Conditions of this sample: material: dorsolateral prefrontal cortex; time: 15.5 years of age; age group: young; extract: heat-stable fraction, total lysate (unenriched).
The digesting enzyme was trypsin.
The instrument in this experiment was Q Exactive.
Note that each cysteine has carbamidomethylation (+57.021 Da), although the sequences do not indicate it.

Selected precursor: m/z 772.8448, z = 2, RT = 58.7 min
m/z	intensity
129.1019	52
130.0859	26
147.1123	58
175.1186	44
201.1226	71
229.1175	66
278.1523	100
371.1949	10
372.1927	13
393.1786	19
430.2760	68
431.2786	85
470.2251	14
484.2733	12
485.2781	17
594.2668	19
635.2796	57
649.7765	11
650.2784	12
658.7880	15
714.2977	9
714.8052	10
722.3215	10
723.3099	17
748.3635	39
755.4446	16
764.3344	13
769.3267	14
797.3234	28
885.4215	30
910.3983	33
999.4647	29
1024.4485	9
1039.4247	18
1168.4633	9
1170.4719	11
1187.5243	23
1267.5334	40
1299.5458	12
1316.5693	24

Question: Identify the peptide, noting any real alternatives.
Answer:
  VEEGMNHINQDMK: 0.99

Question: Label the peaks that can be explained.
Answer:
y1 +K	147.1123
y2 +M	278.1523
y3 +D	393.1786
y5 +NQ	635.2796
y6 +I	748.3635
y7 +H	885.4215
y8 +N	999.4647
y10 +GM	1187.5243
y10^2	594.2668
y11 +E	1316.5693
y11^2	658.7880
y12^2 +E	723.3099
b2 +VE	229.1175
b7	797.3234
b8 +I	910.3983
b9 +N	1024.4485
b11 +QD	1267.5334
y1-H2O	129.1019
y1-NH3	130.0859
y11-NH3	1299.5458
y11-H2O^2	649.7765
y11-NH3^2	650.2784
y12-H2O^2	714.2977
a2	201.1226
a7	769.3267
parent-NH3^2	764.3344
y12-H2O^2+i	714.8052